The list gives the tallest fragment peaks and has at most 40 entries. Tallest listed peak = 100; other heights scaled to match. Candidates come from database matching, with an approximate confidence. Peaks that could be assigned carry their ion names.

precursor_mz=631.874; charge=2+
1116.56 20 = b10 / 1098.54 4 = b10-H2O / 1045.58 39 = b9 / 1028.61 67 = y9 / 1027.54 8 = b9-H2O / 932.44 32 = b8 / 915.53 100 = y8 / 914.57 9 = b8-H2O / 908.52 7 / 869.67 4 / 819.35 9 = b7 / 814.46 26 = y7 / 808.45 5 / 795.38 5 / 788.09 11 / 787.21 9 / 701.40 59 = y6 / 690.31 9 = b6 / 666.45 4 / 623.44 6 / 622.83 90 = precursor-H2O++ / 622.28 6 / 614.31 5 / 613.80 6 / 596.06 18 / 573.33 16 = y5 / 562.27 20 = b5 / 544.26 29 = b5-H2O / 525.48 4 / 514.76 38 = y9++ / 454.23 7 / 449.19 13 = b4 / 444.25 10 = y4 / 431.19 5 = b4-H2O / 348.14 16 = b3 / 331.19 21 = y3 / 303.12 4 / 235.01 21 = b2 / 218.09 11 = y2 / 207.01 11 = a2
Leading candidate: AYLTIQELLAK
Probability correct: 99%
Not ruled out: nothing close
Modifications: none | Elemental formula: C59H99N13O17 | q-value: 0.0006 | Organism: Homo sapiens | Neutral mass: 1261.733 Da | Specificity: one end was not made by the enzyme | Residues whose order the peaks leave open: A1-Y2

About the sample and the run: Species sampled: Homo sapiens. Proteolysis: trypsin. Instrument = LTQ Orbitrap Velos. Fragment masses are of low resolution, good to about 0.5 m/z.